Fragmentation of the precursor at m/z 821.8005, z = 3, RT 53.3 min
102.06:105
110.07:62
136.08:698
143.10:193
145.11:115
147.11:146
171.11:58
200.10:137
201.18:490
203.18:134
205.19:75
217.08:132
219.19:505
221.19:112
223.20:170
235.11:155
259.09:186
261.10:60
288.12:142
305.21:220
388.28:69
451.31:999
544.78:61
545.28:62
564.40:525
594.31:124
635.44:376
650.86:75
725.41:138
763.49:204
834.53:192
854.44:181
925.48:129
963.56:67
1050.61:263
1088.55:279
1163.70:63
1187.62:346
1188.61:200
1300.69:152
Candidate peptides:
#1 YK(itraq8)EEYAVLISEAQAIK(itraq8) [99%]
Modifications: an iTRAQ 8-plex tag on K2 and an iTRAQ 8-plex tag on K16 | Molecular formula: C99[13C]14H183N25[15N]2O33 | Monoisotopic mass: 2462.3882 Da | Error: -3.5 ppm | Measured neutral mass: 2462.380 Da
Fragment ions: 451.31 (y1+) | 564.40 (y2+) | 635.44 (y3+) | 763.49 (y4+) | 834.53 (y5+) | 963.56 (y6+) | 1050.61 (y7+) | 1163.70 (y8+) | 725.41 (b3+) | 854.44 (b4+) | 1088.55 (b6+) | 544.78 (b6++) | 1187.62 (b7+) | 594.31 (b7++) | 1300.69 (b8+) | 650.86 (b8++) | 171.11 (int AV) | 200.10 (int AQ) | 217.08 (int SE) | 235.11 (int YA) | 259.09 (int EE) | 288.12 (int SEA) | 102.06 (Imm-E) | 136.08 (Imm-Y) | 305.21 (cleaved tag) | 545.28 (b6++ iso1)

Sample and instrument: Proteolytic enzyme: trypsin. Instrument = Q Exactive.